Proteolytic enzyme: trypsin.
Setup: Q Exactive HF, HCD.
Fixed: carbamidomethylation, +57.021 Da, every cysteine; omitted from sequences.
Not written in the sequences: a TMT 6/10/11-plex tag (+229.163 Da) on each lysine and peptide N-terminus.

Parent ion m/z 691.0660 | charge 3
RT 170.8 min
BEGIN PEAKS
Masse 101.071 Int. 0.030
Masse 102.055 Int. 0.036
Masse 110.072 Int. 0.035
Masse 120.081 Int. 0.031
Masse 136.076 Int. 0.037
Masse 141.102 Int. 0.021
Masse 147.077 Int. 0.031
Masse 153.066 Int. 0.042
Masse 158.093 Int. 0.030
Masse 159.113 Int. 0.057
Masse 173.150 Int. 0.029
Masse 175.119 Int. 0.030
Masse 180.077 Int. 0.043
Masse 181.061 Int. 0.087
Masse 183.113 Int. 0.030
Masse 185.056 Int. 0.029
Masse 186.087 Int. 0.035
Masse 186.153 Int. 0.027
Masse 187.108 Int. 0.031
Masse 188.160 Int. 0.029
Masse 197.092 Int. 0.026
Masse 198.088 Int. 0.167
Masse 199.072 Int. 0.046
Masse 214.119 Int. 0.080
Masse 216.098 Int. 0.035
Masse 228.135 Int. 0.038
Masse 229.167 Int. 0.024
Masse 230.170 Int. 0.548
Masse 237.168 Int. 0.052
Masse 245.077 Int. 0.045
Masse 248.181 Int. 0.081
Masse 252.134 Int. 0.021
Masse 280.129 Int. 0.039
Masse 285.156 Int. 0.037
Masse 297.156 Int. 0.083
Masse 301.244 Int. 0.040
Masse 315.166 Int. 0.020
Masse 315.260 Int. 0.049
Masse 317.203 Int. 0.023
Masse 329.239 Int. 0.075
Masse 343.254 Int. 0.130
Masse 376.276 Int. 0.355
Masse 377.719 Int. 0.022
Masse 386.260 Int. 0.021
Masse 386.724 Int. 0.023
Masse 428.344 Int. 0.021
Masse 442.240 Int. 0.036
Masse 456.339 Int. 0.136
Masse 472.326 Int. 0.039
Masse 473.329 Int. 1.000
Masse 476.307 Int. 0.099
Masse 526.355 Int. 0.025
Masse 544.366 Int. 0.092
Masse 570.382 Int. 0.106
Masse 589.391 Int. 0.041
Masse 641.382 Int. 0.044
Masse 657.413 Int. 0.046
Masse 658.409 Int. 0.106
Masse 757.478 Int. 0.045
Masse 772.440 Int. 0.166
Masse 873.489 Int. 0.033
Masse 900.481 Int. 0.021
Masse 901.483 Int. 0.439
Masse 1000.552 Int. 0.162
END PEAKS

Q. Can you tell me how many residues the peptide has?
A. 15 residues in total.

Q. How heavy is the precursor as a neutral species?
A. Evaluating 3 × (m/z − 1.00728) gives 2070.176 Da.

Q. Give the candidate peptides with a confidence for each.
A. LINSDEVQSVVNAPK (very strong, 99%)

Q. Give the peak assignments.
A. y2 473.329 | whole tag 230.170 | b6 901.483 | y1 376.276 | internal QS-H2O 198.088 | b5 772.440 | b7 1000.552 | b2 456.339 | b1 343.254 | y4 658.409 | b3 570.382 | y3 544.366 | internal INS-H2O 297.156 | internal VN 214.119 | internal SV-CO 159.113 | y2++ 237.168 | a1 315.260 | b4 657.413 | y5 757.478 | internal DE 245.077 | y4-NH3 641.382 | internal IN 228.135 | internal VNA 285.156 | imm(E) 102.055 | internal QS 216.098 | internal NA 186.087 | a6 873.489 | internal SV 187.108 | imm(Q) 101.071 | internal NA-CO 158.093 | y3-H2O 526.355 | a2 428.344 | internal INS 315.166